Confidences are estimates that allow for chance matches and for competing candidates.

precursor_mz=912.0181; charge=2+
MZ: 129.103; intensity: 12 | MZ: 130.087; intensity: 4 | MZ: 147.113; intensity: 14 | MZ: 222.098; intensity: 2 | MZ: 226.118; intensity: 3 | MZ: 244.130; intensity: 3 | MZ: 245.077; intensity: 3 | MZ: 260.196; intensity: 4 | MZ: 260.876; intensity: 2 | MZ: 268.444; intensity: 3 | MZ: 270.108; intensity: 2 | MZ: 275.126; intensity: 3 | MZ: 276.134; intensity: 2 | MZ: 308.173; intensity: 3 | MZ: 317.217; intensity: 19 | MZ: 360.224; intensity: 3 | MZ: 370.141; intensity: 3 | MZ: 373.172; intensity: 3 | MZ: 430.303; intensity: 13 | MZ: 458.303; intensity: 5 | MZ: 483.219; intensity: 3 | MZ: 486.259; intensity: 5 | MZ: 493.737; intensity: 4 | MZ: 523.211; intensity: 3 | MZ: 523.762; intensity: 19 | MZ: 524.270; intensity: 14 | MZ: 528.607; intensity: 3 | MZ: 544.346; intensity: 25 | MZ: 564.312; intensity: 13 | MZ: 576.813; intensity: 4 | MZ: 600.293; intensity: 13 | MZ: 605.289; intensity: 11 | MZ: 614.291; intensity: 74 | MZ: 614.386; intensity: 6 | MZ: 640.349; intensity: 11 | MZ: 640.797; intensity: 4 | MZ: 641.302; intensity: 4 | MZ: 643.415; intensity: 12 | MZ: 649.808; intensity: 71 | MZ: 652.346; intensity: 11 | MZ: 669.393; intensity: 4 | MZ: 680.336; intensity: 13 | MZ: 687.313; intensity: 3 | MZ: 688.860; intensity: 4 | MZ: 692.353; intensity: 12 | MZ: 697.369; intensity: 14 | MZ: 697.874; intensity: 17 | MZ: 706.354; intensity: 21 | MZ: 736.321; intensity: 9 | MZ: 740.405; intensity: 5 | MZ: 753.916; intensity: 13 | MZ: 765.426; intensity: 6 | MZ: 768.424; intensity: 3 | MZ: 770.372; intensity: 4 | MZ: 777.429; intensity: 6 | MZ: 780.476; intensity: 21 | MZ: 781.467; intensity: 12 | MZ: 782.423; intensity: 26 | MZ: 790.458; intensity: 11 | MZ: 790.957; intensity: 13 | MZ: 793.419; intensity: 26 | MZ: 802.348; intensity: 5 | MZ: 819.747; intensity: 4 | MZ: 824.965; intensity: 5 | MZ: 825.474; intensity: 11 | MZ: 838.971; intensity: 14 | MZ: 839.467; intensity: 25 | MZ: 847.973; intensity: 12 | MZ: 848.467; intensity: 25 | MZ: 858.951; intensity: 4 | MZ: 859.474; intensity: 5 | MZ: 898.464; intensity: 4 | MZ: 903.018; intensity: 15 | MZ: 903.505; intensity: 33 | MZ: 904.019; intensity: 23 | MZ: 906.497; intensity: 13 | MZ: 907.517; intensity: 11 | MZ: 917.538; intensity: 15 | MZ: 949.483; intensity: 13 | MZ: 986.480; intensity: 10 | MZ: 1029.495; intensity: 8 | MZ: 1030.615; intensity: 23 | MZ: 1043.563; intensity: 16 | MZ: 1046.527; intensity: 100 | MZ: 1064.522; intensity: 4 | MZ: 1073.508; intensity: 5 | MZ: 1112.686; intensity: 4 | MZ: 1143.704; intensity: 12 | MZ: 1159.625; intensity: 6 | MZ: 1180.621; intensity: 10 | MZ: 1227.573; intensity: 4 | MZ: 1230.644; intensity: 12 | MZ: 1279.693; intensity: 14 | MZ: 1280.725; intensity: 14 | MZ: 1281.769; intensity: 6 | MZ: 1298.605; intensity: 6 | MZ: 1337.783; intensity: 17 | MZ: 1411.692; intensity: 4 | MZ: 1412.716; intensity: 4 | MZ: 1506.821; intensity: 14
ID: KDEIGHILHHVNIGLK
Probability correct: 0.99
Molecular formula: C82H135N25O22; Explained intensity: 46%; Bond coverage: 14 of 15; From protein: Activating signal cointegrator 1 complex subunit 3 (ASCC3, Q8N3C0); Residues: 1156-1171; Taxon: Homo sapiens; Stretches of unproven order: G5-H6
Peak labels: y1-H2O 129.103, y1-NH3 130.087, y1 147.113, b2-H2O 226.118, b2 244.130, internal DE 245.077, y2 260.196, internal HH 275.126, internal IGH 308.173, y3 317.217, b3 373.172, y4 430.303, b4 486.259, y5 544.346, b11²⁺ 640.349, y6 643.415, a6 652.346, y12²⁺ 669.393, b6 680.336, b12-NH3²⁺ 688.860, b12²⁺ 697.369, b12²⁺ isotope 697.874, b13²⁺ 753.916, a7 765.426, y7 780.476, b14²⁺ 782.423, y14²⁺ 790.458, y14²⁺ isotope 790.957, b7 793.419, b15²⁺ 838.971, y15-NH3²⁺ 839.467, y15²⁺ 847.973, precursor-H2O²⁺ 903.018, precursor-NH3²⁺ 903.505, b8 906.497, y8 917.538, y9 1030.615, b9 1043.563, y10 1143.704, b10 1180.621, b11 1279.693, y12 1337.783, b13 1506.821

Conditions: The sample under study is from Homo sapiens. Sample conditions: run type: fraction series; strain: Hep3B; material: cells; health: hepatocellular carcinoma; method: Q Exactive, data-dependent LC-MS/MS; fraction: fraction 14. The spectra were recorded with HCD fragmentation.